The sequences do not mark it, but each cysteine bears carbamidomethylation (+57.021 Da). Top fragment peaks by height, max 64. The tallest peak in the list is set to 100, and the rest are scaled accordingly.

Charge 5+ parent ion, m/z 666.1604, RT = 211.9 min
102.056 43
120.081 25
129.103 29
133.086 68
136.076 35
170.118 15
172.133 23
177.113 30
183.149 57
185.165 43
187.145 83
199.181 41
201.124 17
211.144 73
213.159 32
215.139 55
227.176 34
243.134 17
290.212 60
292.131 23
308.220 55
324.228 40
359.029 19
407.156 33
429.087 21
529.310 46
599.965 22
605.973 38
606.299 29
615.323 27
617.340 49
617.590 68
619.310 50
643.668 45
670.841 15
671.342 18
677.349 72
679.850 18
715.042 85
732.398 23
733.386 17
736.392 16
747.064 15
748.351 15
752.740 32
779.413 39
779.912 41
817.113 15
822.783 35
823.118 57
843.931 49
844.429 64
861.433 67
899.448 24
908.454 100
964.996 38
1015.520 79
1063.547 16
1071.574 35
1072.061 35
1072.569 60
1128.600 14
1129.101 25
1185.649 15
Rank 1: IVYQDLEPLILTIEESIQHNSSFKPERK
Probability: 90%
Not ruled out: none close
Mods: none; Molecular formula: C150H240N38O47; Matched intensity: 77%; Species: Homo sapiens
Labelled peaks:
102.056 → imm(E)
120.081 → imm(F)
129.103 → y1-H2O
136.076 → imm(Y)
183.149 → int PL-CO
185.165 → a2
187.145 → int LT-CO
199.181 → int LI-CO
201.124 → int SI
211.144 → int PL
213.159 → b2
215.139 → int LT
227.176 → int LI
243.134 → int LE
292.131 → int YQ
324.228 → int PLI
407.156 → int YQD
529.310 → y4
605.973 → y15^3
615.323 → y10^2
619.310 → b5
643.668 → y16^3
670.841 → y11-NH3^2
671.342 → y11-NH3^2 isotope
677.349 → y17^3
715.042 → y18^3
732.398 → b6
752.740 → y19^3
779.413 → y13^2
779.912 → y13^2 isotope
822.783 → y21^3
823.118 → y21^3 isotope
843.931 → y14^2
844.429 → y14^2 isotope
861.433 → b7
899.448 → y15-H2O^2
908.454 → y15^2
964.996 → y16^2
1015.520 → y17^2
1063.547 → y18-NH3^2
1071.574 → b9
1072.061 → y18^2
1072.569 → y18^2 isotope
1128.600 → y19^2
1129.101 → y19^2 isotope

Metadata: Taxon: Homo sapiens. The sample: method: Q Exactive, LC-MS/MS. Protease: trypsin. Fragmentation was carried out by HCD.